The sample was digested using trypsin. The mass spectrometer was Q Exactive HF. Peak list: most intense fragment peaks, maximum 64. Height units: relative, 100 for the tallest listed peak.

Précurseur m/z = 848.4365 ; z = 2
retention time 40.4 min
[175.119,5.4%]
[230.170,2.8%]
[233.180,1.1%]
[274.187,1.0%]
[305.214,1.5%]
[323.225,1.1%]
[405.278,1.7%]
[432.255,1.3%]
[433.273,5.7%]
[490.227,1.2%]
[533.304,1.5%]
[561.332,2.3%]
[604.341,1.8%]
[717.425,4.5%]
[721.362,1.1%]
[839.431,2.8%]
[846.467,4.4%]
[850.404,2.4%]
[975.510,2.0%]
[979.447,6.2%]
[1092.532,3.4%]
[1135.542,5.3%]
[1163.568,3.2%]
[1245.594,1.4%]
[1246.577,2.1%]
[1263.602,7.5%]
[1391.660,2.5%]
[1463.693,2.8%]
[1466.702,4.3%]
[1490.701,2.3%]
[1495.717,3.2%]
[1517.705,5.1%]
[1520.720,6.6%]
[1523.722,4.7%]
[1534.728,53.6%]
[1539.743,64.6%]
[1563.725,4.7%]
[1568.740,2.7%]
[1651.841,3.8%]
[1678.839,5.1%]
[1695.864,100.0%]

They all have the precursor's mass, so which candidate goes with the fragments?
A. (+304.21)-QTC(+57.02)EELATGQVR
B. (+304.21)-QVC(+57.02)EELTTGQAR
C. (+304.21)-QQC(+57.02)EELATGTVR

Final answer: C, (+304.21)-QQC(+57.02)EELATGTVR. The counts of b and y ions that match are 4 for A, 3 for B and 17 for C.

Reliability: near certain
Assignments:
175.12	y1
274.19	y2
305.21	whole tag
405.28	a1
432.26	y4
433.27	b1
533.30	y5
561.33	b2
604.34	y6
717.43	y7
721.36	b3
839.43	precursor-H2O++
846.47	y8
850.40	b4
975.51	y9
979.45	b5
1092.53	b6
1135.54	y10
1163.57	b7
1245.59	y11-H2O
1246.58	y11-NH3
1263.60	y11
1695.86	precursor